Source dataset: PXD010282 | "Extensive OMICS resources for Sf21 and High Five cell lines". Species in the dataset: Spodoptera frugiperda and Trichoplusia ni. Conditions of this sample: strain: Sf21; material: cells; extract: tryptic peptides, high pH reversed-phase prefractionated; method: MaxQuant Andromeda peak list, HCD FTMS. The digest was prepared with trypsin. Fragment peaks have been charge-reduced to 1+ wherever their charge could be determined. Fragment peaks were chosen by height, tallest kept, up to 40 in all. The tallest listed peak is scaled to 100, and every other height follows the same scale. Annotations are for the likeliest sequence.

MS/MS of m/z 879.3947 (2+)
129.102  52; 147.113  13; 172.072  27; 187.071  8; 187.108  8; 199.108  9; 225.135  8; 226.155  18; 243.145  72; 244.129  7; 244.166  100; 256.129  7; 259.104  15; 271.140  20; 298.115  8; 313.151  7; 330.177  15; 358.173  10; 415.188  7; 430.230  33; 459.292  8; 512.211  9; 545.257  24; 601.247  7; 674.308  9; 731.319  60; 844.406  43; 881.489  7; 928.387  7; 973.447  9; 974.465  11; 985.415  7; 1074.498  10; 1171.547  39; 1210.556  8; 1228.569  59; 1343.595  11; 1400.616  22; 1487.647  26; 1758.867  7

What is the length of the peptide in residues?
It has 19 residues.

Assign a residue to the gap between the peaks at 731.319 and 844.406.
The two peaks differ by 113.087; this matches leucine or isoleucine (L/I), residue mass 113.084.

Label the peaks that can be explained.
147.113 -> y1, 244.166 -> y2, 430.230 -> y4, 545.257 -> y5, 731.319 -> y7, 844.406 -> y8, 973.447 -> y9, 1074.498 -> y10, 1171.547 -> y11, 1228.569 -> y12, 1343.595 -> y13, 1400.616 -> y14, 1487.647 -> y15, 172.072 -> b3, 271.140 -> b4, 358.173 -> b5, 129.102 -> y1-18, 226.155 -> y2-18, 1210.556 -> y12-18, 512.211 -> b7-18, 243.145 -> a4, 330.177 -> a5, 187.071 -> int(GE), 187.108 -> int(VS), 199.108 -> int(PT), 244.129 -> int(GVS), 256.129 -> int(GPT)

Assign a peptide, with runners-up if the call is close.
#1 GGGVSGDGPTELGEDGEPK (secure)

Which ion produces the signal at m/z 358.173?
The peak at m/z 358.173 is assigned to b5, which represents the first 5 residues (GGGVS), charge 1+.

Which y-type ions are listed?
y1, y2, y4, y5, y7, y8, y9, y10, y11, y12, y13, y14 and y15.